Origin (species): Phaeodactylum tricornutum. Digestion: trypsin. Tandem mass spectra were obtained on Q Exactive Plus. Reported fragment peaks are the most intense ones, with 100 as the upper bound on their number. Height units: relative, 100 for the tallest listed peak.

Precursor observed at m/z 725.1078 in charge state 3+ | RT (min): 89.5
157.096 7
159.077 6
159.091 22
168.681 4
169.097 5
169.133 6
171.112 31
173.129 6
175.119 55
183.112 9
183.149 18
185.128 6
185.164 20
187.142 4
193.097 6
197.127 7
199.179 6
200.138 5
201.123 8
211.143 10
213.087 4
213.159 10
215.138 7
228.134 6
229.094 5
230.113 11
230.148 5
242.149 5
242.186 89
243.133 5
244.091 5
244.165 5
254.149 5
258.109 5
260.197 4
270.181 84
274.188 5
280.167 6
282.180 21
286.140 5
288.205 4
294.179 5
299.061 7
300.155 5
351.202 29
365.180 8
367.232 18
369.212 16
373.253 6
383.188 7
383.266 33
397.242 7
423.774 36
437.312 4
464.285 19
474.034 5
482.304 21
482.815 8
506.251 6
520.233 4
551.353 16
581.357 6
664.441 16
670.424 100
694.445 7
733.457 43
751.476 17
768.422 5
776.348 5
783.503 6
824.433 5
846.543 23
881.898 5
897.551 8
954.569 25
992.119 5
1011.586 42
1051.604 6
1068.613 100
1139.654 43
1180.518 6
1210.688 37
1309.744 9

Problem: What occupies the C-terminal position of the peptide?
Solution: Arginine, R.

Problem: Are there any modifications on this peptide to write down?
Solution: Yes, modified as follows: carbamidomethylation on the N-terminus.

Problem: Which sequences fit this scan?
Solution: [Carbamidomethyl]-LVLPALSLVAAGGGNLPSLVVR
Est. probability: 85%
Could also be: something else, probability 15%

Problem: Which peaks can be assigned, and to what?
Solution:
ion	m/z
int(PA)	169.097
b1	171.112
int(LS-CO)	173.129
y1	175.119
int(LS-H2O)	183.112
int(LP-CO)	183.149
int(AL)	185.128
int(VL-CO)	185.164
int(NL-CO)	200.138
int(LS)	201.123
int(LP)	211.143
int(VL)	213.159
int(NL)	228.134
int(GGN)	229.094
int(VAA)	242.149
a2	242.186
b2	270.181
y2	274.188
int(LPA)	282.180
int(PALS)	369.212
y3	373.253
b3	383.266
int(PSLV)	397.242
b5	551.353
b6	664.441
y6	670.424
b7-H2O	733.457
b7	751.476
y7	783.503
b8-H2O	846.543
y8	897.551
y9	954.569
y10	1011.586
y11-NH3	1051.604
y11	1068.613
y12	1139.654
y13	1210.688
y14	1309.744

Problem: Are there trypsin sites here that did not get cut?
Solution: Zero.

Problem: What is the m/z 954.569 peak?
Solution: The peak at m/z 954.569 comes from y9, that is, the last 9 residues (GNLPSLVVR), charge 1+.